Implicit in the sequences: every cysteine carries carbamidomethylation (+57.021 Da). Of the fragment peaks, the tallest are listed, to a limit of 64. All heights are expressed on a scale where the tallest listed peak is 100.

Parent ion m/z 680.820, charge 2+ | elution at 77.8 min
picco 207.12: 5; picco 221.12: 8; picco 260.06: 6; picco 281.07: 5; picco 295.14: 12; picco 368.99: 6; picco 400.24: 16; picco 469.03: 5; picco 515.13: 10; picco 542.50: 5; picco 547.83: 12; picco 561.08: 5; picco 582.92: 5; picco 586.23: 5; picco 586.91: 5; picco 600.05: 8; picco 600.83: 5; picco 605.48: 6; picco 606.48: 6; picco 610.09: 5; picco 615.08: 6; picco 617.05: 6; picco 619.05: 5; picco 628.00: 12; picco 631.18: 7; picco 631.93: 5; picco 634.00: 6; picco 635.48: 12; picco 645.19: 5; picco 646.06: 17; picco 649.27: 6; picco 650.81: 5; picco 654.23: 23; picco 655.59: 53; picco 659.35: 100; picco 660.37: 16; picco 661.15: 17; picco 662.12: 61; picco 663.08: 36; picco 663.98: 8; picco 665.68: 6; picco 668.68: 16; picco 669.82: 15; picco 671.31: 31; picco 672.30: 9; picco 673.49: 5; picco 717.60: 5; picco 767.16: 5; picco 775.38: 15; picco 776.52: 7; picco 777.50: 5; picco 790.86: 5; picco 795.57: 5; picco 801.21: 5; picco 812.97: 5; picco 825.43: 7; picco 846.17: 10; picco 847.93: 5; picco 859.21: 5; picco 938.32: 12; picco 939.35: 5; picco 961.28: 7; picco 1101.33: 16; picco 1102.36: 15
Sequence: VCYYIFDPAGR
Conf.: 99%
PTMs: only the fixed ones
Molecular formula: C63H89N15O17S
Explained intensity: 24%
Cleavages seen: 7 of 10
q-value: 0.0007
Neutral mass: 1359.625 Da
Peak identities:
* 662.12 = y6
* 400.24 = y4
* 1101.33 = y9
* 775.38 = y7
* 938.32 = y8
* 515.13 = y5
* 846.17 = b6
* 961.28 = b7
* 776.52 = y7 isotope
* 631.18 = y10 2+
* 260.06 = b2
* 939.35 = y8 isotope
* 645.19 = y6-NH3
* 586.23 = b4

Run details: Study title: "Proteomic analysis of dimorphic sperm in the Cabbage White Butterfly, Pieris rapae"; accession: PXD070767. Sample origin: Pieris rapae rapae. Conditions of this sample: health: wild-caught adult male. Digested with trypsin. Instrument: Orbitrap Fusion Lumos (fragmentation by CID). Fragments were measured at unit resolution, so match them within 0.5 m/z.